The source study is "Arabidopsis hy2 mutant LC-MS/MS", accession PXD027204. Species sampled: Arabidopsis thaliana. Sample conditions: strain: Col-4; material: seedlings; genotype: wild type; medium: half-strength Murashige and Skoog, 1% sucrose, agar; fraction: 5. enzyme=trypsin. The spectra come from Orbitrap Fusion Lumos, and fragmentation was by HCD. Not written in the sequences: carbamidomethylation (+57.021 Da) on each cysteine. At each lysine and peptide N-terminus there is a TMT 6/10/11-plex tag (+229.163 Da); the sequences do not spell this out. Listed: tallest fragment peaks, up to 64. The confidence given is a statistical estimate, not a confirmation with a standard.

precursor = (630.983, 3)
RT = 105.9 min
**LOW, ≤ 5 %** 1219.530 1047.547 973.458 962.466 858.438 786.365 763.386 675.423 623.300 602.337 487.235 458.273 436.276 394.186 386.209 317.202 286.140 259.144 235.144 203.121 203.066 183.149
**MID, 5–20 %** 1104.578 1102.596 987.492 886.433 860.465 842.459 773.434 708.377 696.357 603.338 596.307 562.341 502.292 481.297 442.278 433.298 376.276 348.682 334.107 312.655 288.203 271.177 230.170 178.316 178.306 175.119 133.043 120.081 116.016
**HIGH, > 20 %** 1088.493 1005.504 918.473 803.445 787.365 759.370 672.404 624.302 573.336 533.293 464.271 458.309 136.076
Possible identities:
  SFCYVSDMVDGLIR (prob. 99%)
Modified residues: only the fixed ones; Elemental formula: C80[13C]4H132N19[15N]O25S2; Monoisotopic mass: 1889.9218 Da; Bond coverage: 12 of 13; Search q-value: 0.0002; Species: Arabidopsis thaliana; Neutral mass: 1889.927 Da; Order taken from the database: G11-L12
Peak annotations:
  120.081 immonium F
  133.043 immonium C(cam)
  136.076 immonium Y
  175.119 y1
  203.066 internal SD
  230.170 tag ion
  271.177 y2-NH3
  286.140 internal DGL
  288.203 y2
  317.202 b1
  334.107 internal SDM
  436.276 a2
  458.309 y4
  464.271 b2
  573.336 y5
  596.307 a3
  624.302 b3
  672.404 y6
  759.370 a4
  787.365 b4
  803.445 y7
  858.438 a5
  886.433 b5
  918.473 y8
  973.458 b6
  987.492 y9-H2O
  1005.504 y9
  1088.493 b7
  1104.578 y10
  1219.530 b8